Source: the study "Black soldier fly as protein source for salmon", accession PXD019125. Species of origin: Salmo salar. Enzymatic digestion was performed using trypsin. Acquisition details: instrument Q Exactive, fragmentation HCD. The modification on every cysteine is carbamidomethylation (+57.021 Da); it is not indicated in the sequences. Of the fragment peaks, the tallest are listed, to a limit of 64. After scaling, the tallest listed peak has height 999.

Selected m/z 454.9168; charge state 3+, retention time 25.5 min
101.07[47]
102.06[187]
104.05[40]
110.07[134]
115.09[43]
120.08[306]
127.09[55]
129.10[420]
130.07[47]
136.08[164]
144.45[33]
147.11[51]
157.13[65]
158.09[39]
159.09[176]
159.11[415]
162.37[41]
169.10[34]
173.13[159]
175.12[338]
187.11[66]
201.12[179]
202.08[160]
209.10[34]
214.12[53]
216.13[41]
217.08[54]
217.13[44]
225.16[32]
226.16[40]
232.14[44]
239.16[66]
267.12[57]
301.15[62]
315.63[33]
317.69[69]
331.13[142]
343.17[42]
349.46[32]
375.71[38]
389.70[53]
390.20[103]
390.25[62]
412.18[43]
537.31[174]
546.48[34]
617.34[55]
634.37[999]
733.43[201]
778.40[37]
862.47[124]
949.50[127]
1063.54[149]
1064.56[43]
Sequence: ISVNSEVPFSKR, near certain, 99%
PTMs: none | Precursor mass error: -1.3 ppm | Backbone bonds with an ion: 9 of 11 | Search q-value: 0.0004 | Measured neutral mass: 1361.729 Da
What each peak is:
m/z 634.37: y5
m/z 159.11: int(SV-CO)
m/z 175.12: y1
m/z 120.08: immonium F
m/z 733.43: y6
m/z 102.06: immonium E
m/z 201.12: b2
m/z 537.31: y4
m/z 202.08: int(NS)
m/z 173.13: a2
m/z 1063.54: y9
m/z 331.13: int(NSE)
m/z 949.50: y8
m/z 862.47: y7
m/z 317.69: y5²⁺
m/z 187.11: int(SV)
m/z 390.25: y3
m/z 301.15: int(SVN)
m/z 617.34: y5-NH3
m/z 217.08: int(SE)
m/z 214.12: int(VN)
m/z 216.13: int(SK)
m/z 158.09: y1-NH3
m/z 169.10: int(SV-H2O)